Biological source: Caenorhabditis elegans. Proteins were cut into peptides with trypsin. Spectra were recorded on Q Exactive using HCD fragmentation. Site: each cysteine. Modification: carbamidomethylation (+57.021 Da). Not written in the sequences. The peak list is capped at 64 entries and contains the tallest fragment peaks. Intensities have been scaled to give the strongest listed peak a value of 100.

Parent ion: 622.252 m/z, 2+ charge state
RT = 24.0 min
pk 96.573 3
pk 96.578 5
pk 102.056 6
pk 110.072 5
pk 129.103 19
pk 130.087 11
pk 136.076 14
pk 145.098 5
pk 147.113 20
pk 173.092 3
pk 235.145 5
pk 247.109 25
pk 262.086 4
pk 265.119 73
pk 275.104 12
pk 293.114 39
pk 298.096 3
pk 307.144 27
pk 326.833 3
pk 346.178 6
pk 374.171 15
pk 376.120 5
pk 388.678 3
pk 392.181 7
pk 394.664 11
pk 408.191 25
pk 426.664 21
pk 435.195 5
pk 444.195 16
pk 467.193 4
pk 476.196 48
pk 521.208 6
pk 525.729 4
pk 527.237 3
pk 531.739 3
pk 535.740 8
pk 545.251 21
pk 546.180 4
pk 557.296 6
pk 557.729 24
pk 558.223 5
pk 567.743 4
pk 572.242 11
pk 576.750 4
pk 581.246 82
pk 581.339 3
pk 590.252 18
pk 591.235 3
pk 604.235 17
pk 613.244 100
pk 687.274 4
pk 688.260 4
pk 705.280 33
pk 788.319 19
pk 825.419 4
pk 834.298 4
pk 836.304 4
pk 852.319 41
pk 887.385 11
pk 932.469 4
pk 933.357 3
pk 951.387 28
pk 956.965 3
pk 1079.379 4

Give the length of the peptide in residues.
9 residues in total.

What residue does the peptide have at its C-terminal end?
Lysine, symbol K.

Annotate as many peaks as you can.
102.06 [a_1], 110.07 [immonium H], 129.10 [y_1-H2O], 130.09 [y_1-NH3], 136.08 [immonium Y], 147.11 [y_1], 262.09 [int. TC], 265.12 [a_2], 275.10 [b_2-H2O], 293.11 [b_2], 298.10 [int. CH], 307.14 [y_2], 374.17 [b_3-H2O], 392.18 [b_3], 394.66 [y_6-CH4SO^2], 408.19 [y_3], 426.66 [y_6^2], 444.20 [y_7-CH4SO^2], 467.19 [y_7-H2O^2], 476.20 [y_7^2], 521.21 [b_4-H2O], 525.73 [y_8-CH4SO^2], 527.24 [y_4-H2O], 545.25 [y_4], 546.18 [int. M[+15.9949]CHT], 557.73 [y_8^2], 590.25 [parent-CH4SO^2], 613.24 [parent-H2O^2], 687.27 [y_5-H2O], 688.26 [y_5-NH3], 705.28 [y_5], 788.32 [y_6-CH4SO], 836.30 [b_6], 852.32 [y_6], 887.39 [y_7-CH4SO], 951.39 [y_7], 1079.38 [b_8-H2O]

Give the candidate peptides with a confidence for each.
EYVM[+15.9949]CHTCK
Conf.: confident, 99%

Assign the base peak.
For m/z 613.244, the assignment is parent-H2O^2: the whole peptide after loss of water.

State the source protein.
Eukaryotic translation initiation factor 2 subunit 2 (eif-2beta, Q21230), residues 189 to 197.

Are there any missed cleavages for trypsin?
Zero missed sites.

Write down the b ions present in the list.
b2, b3 and b6.